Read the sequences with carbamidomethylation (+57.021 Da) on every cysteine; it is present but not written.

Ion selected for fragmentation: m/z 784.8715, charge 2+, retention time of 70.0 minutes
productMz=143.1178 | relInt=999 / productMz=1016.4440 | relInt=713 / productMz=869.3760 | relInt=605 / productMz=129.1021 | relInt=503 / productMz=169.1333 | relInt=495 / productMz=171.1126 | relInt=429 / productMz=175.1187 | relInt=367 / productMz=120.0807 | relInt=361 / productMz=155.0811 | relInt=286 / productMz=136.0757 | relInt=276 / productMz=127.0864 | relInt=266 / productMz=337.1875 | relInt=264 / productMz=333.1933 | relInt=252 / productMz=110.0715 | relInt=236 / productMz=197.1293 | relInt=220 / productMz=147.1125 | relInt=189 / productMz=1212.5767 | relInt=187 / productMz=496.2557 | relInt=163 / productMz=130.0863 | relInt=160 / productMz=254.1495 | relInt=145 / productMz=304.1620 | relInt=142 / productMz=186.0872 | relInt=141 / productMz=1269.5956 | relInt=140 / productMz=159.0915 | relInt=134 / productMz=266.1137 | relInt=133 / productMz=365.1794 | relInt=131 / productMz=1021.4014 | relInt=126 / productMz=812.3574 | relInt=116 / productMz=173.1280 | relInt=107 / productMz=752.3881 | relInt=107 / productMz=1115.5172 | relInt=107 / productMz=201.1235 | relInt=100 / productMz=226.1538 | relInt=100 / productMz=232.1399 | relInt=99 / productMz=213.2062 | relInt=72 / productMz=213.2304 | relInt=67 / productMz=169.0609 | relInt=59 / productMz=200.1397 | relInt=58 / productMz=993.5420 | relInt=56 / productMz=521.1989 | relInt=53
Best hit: GIEGPVFGSNDYWK (99%)
Formula: C73H101N17O22; Theoretical neutral mass: 1567.7307 Da; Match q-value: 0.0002; Protein match: L-type lectin-like domain-containing protein (DPMN_140559, A0A9D4JGT0); Protein positions: 110-123; Taxon: Dreissena polymorpha; Residues the ladder does not order: G1-I2, S9-D11
Assignments:
| m/z | ion |
|---|---|
| 120.0807 | immonium F |
| 127.0864 | int GP-CO |
| 129.1021 | y1-H2O |
| 130.0863 | y1-NH3 |
| 136.0757 | immonium Y |
| 143.1178 | a2 |
| 147.1125 | y1 |
| 155.0811 | int GP |
| 159.0915 | immonium W |
| 169.1333 | int PV-CO |
| 171.1126 | b2 |
| 197.1293 | int PV |
| 254.1495 | int GPV |
| 333.1933 | y2 |
| 496.2557 | y3 |
| 812.3574 | y6 |
| 869.3760 | y7 |
| 1016.4440 | y8 |
| 1115.5172 | y9 |
| 1212.5767 | y10 |
| 1269.5956 | y11 |

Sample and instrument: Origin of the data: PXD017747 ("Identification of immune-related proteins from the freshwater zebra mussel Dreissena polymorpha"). Species: Dreissena polymorpha. Protein cleavage by trypsin. Data acquired on Q Exactive HF.